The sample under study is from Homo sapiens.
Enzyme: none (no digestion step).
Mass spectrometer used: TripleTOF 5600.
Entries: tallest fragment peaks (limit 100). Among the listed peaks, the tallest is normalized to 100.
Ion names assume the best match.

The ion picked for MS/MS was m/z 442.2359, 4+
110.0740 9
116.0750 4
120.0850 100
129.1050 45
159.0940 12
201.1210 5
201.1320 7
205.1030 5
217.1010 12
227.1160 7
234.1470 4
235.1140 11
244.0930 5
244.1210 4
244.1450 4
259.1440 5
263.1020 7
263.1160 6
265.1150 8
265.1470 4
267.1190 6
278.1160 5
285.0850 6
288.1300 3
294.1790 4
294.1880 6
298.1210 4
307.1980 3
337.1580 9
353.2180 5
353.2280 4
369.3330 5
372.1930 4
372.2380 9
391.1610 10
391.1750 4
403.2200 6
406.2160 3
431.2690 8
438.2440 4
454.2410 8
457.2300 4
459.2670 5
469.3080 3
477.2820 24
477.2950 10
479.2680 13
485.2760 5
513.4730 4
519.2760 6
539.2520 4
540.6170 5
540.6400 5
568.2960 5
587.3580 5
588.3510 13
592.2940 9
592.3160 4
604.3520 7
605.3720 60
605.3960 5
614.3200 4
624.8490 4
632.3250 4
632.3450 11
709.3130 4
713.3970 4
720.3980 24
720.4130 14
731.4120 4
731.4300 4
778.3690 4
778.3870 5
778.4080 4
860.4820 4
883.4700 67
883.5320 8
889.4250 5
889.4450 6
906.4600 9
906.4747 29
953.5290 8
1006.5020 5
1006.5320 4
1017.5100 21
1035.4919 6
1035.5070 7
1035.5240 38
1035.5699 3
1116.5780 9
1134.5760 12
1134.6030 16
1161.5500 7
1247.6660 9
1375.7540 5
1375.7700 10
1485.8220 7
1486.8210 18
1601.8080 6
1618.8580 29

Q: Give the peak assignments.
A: 234.1470 (y2), 605.3720 (y5), 720.3980 (y6), 906.4747 (y7), 1035.5240 (y8), 1134.6030 (y9), 1247.6660 (y10), 1375.7700 (y11), 459.2670 (y11+++), 1618.8580 (y13), 263.1020 (b2), 391.1610 (b3), 632.3450 (b5), 731.4120 (b6), 1161.5500 (b9), 540.6170 (b13+++), 587.3580 (y5-H2O), 588.3510 (y5-NH3), 294.1880 (y5-H2O++), 889.4450 (y7-NH3), 1017.5100 (y8-H2O), 1116.5780 (y9-H2O), 1485.8220 (y12-H2O), 1486.8210 (y12-NH3), 614.3200 (b5-H2O), 713.3970 (b6-H2O), 1601.8080 (b13-H2O), 883.4700 (precursor++), 372.2380 (int SRK), 485.2760 (int DQKI), 159.0940 (immonium W)

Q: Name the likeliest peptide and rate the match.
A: FDQKIVEWDSRKSK, probability 0.99

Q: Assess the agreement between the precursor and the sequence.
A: theoretical_mz=442.2362; error=-0.8 ppm.

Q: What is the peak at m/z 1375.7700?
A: The peak at m/z 1375.7700 comes from y11, that is, the last 11 residues (KIVEWDSRKSK), charge 1+.

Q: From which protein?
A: CD48 antigen (CD48, P09326), residues 62 to 75.